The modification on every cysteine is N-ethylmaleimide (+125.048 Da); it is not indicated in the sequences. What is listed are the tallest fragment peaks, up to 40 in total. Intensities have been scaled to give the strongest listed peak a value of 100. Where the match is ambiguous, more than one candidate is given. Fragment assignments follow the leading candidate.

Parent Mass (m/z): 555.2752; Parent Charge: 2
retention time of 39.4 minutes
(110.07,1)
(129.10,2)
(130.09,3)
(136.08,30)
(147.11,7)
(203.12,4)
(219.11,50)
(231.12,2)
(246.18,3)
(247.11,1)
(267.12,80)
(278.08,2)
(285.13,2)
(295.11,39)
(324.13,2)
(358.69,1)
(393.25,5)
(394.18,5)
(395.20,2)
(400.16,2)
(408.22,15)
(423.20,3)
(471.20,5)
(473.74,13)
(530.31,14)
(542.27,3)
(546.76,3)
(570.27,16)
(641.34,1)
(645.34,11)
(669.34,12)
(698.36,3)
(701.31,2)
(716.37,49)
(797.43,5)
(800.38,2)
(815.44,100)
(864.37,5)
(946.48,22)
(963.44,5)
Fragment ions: 147.11 is y1 +K, 246.18 is y2 +V, 393.25 is y3 +F, 530.31 is y4 +H, 645.34 is y5 +D, 716.37 is y6 +A, 358.69 is y6++, 815.44 is y7 +V, 408.22 is y7++, 946.48 is y8 +M, 473.74 is y8++, 295.11 is b2 +YM, 394.18 is b3 +V, 864.37 is b7, 963.44 is b8 +V, 129.10 is y1-H2O, 130.09 is y1-NH3, 698.36 is y6-H2O, 797.43 is y7-H2O, 267.12 is a2, 546.76 is prec-NH3++, 203.12 is int. MV-CO, 231.12 is int. MV, 285.13 is int. HF, 324.13 is int. ADH, 400.16 is int. DHF, 423.20 is int. VADH, 471.20 is int. ADHF, 110.07 is imm H, 136.08 is imm Y
Best match: YMVADHFVK
Reliability: 99%
Modifications: none
Mass error: -1.5 ppm
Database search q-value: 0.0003

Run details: Organisms in this study: Yarrowia lipolytica and Rhodotorula toruloides. Sample conditions: strain: IFO0880; material: cells; method: label-free data-dependent acquisition, Orbitrap Fusion Lumos. Digested with trypsin. Ions fragmented via HCD.